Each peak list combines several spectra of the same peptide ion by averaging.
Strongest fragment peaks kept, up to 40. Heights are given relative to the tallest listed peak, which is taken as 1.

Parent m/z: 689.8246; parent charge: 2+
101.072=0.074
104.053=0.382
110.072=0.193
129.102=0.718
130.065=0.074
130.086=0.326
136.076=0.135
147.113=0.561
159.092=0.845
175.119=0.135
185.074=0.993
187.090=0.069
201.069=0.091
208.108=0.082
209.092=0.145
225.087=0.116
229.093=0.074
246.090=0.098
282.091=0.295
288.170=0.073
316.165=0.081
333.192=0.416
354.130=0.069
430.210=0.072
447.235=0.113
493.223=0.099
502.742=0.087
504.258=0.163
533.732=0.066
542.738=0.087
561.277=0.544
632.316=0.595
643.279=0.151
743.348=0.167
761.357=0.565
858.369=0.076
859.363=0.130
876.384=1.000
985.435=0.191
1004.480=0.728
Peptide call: IM[+15.9949]NKDEAGGNWK
Reliability: almost certain
Mods: oxidation on M2
Molecular formula: C58H91N17O20S
Share of listed intensity explained: 70%
Bonds covered: 9 of 11
Order not shown by the fragments: I1-N3
What each peak is: 104.05 imm(M); 129.10 y1-H2O; 130.09 y1-NH3; 147.11 y1; 159.09 imm(W); 229.09 internal-GGN; 316.17 y2-NH3; 333.19 y2; 430.21 y3-NH3; 447.24 y3; 502.74 y9++; 504.26 y4; 561.28 y5; 632.32 y6; 743.35 y7-H2O; 761.36 y7; 858.37 b8-NH3; 859.36 y8-NH3; 876.38 y8; 1004.48 y9

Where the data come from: Organism: Escherichia coli. MS/MS fragmentation: HCD.